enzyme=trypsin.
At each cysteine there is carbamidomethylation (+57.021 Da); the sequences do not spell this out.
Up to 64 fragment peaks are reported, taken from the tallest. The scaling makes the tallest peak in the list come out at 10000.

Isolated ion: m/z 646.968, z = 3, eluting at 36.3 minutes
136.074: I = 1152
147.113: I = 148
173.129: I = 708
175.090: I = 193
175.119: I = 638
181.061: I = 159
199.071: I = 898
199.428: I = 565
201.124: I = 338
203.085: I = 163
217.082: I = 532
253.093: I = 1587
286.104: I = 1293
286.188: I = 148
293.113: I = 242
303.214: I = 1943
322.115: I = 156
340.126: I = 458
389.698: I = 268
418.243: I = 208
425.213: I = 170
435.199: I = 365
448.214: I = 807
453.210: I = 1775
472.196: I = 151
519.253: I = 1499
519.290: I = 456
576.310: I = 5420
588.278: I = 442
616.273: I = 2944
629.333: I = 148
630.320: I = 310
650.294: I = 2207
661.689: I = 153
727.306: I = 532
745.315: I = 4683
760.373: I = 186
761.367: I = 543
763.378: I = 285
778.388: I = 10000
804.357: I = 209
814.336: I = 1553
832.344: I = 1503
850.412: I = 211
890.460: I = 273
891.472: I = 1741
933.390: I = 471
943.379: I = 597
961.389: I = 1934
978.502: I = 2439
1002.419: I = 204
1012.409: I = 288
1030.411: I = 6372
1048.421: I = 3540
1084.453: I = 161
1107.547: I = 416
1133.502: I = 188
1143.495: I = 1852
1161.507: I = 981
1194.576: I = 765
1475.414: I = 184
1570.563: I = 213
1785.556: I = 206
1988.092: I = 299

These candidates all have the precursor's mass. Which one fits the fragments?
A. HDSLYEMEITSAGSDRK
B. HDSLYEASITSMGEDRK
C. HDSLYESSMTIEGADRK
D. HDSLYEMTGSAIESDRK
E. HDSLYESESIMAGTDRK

HDSLYESESIMAGTDRK (E). Matching b and y ions: 9 for A, 9 for B, 11 for C, 9 for D and 20 for E.

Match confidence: 0.99
Explained peaks: y_7+ = 778.388, b_9-H2O+ = 1030.411, y_5+ = 576.310, b_6+ = 745.315, b_9+ = 1048.421, b_5+ = 616.273, y_9+ = 978.502, y_2+ = 303.214, b_8+ = 961.389, b_10-H2O+ = 1143.495, b_4+ = 453.210, y_8+ = 891.472, b_2+ = 253.093, b_7-H2O+ = 814.336, b_7+ = 832.344, Imm-Y = 136.074, b_10+ = 1161.507, internal ES-H2O = 199.071, y_11+ = 1194.576, internal SL-CO = 173.129, b_8-H2O+ = 943.379, y_7-NH3+ = 761.367, internal ES = 217.082, b_6-H2O+ = 727.306, a_8+ = 933.390, b_3+ = 340.126, y_4+ = 519.290, a_5+ = 588.278, y_10+ = 1107.547, b_4-H2O+ = 435.199, internal SL = 201.124, y_6-NH3+ = 630.320, y_7++ = 389.698, internal YE = 293.113, a_7+ = 804.357, y_3+ = 418.243, internal MA-CO = 175.090, y_7-H2O+ = 760.373, a_4+ = 425.213, internal MA = 203.085, b_3-H2O+ = 322.115, b_8-H2O++ = 472.196, y_1+ = 147.113, y_2-NH3+ = 286.188, y_6-H2O+ = 629.333